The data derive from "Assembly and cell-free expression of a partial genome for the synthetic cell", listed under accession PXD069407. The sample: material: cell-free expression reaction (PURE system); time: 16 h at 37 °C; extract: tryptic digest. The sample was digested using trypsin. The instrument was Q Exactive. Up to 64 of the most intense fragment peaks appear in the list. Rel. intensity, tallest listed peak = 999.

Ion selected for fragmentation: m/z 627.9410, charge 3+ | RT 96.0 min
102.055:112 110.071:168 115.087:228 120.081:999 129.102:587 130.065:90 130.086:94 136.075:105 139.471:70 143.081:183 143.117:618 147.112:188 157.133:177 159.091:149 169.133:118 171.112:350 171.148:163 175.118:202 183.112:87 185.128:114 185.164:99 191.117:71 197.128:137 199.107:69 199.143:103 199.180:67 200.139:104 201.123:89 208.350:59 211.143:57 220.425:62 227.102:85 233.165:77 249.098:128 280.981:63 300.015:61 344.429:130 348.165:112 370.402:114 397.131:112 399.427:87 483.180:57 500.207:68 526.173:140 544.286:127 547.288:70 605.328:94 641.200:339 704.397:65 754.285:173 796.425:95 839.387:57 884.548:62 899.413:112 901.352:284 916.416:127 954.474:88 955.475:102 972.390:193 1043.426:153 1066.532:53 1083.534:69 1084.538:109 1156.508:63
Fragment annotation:
imm. E: 102.055
a2: 115.087
imm. F: 120.081
b2: 143.081
y1: 175.118
y2: 397.131
b5-NH3: 483.180
b5: 500.207
y3: 526.173
y4: 641.200
y5: 754.285
b8: 839.387
y6: 901.352
y7: 972.390
y8: 1043.426
y9: 1156.508
Leading candidate: AAENNPELAAFIDEC[+119.0041]R (0.90)
Modified residues: cysteinylation on C15; Formula: C77H120N22O29S2; Monoisotopic mass: 1880.8033 Da; Backbone bonds with an ion: 11 of 15; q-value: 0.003; Protein match: Leucine--tRNA ligase (leuS, Q8XBN8); Residues: 271-286; Order taken from the database: E3-N5, P6-E7